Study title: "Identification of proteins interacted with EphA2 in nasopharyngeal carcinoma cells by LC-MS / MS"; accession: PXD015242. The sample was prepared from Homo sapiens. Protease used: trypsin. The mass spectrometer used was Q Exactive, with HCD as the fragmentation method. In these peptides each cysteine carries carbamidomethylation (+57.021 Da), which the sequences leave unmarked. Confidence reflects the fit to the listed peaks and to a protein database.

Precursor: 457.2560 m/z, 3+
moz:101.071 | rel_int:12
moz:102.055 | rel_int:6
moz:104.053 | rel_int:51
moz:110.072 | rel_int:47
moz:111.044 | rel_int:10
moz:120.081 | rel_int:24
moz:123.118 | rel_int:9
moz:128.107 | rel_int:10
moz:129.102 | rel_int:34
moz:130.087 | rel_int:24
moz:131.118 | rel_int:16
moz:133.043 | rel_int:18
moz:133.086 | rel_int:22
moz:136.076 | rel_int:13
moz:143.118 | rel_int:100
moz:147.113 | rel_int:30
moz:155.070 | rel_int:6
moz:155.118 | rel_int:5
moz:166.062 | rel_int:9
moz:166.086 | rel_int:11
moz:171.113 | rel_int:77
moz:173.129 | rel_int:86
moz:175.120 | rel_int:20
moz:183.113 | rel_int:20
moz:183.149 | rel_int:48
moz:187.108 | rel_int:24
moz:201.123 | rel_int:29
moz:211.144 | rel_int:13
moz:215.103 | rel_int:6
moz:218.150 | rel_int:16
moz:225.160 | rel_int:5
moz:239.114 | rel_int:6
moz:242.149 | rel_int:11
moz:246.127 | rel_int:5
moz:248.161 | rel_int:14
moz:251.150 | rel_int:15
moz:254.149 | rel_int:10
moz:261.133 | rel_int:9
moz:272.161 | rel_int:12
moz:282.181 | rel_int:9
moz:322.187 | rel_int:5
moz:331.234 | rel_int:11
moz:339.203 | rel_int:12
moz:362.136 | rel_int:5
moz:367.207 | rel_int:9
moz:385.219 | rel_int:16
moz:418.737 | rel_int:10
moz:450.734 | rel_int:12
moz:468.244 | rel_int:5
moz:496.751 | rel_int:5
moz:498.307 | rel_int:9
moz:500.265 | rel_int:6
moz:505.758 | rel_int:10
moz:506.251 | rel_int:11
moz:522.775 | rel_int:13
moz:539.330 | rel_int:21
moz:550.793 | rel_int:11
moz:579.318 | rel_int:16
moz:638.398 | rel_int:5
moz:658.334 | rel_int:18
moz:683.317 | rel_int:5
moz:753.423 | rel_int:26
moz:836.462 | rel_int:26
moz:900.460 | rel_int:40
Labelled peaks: 104.053 -> immonium M, 110.072 -> immonium H, 129.102 -> y1-18, 130.087 -> y1-17, 143.118 -> a2, 147.113 -> y1, 171.113 -> b2, 187.108 -> int DV-28, 201.123 -> y2-17, 215.103 -> int DV, 218.150 -> y2, 251.150 -> int HL, 254.149 -> int AVT-18, 272.161 -> int AVT, 322.187 -> int AHL, 331.234 -> y3, 362.136 -> int VM[+15.9949]D, 418.737 -> y8-64^2+, 450.734 -> y8^2+, 500.265 -> y9^2+, 539.330 -> y5, 550.793 -> y10^2+, 638.398 -> y6, 753.423 -> y7, 836.462 -> y8-64, 900.460 -> y8
Peptide call: VAVTVM[+15.9949]DVAHLAK - 0.99
Molecular formula: C60H104N16O18S
Calculated monoisotopic mass: 1368.7435 Da
Precursor mass error: +1.9 ppm
Bond coverage: 10 of 12
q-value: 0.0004
Taxon: Homo sapiens